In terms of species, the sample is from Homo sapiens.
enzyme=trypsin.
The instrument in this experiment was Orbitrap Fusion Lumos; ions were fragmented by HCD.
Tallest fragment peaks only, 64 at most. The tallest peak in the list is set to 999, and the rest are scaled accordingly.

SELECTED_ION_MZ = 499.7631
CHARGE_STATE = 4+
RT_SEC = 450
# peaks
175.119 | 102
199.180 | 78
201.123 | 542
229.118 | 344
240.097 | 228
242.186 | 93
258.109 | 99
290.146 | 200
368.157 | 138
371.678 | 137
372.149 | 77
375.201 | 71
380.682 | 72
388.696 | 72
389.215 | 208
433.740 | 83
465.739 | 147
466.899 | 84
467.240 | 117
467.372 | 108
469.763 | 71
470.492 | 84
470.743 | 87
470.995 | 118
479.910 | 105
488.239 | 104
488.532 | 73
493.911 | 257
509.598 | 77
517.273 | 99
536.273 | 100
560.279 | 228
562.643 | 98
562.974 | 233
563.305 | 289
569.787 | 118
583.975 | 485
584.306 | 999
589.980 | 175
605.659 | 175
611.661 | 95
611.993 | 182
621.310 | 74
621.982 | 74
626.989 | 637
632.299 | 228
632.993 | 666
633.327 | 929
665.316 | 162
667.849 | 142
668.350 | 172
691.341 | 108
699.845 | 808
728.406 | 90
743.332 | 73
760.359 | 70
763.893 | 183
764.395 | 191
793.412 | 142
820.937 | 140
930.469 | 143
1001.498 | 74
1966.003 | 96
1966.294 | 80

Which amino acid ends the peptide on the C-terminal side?
That is lysine (K).

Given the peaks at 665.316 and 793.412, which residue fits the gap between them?
Between the peaks lies a gap of 128.096, matching lysine (K), for which the residue mass is 128.095.

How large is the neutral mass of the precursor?
Taking the proton mass 1.00728 off the m/z and then multiplying by 4 gives 1995.023 Da.

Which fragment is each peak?
536.273 y4, 665.316 y5, 793.412 y6, 930.469 y7, 465.739 y7²⁺, 569.787 y9²⁺, 699.845 y11²⁺, 466.899 y11³⁺, 763.893 y12²⁺, 509.598 y12³⁺, 589.980 y14³⁺, 632.993 y15³⁺, 229.118 b2, 242.186 y2-H2O, 388.696 y6-NH3²⁺, 433.740 y7-CH4SO²⁺, 667.849 y11-CH4SO²⁺, 201.123 a2, 389.215 int. KPY, 633.327 y15³⁺ isotope, 668.350 y11-CH4SO²⁺ isotope, 764.395 y12²⁺ isotope

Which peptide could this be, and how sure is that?
VEQLKPYHAHKEEM[Oxidation]IK
Match probability: 0.99
Other candidates: nothing close

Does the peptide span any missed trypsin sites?
1 altogether: after K11.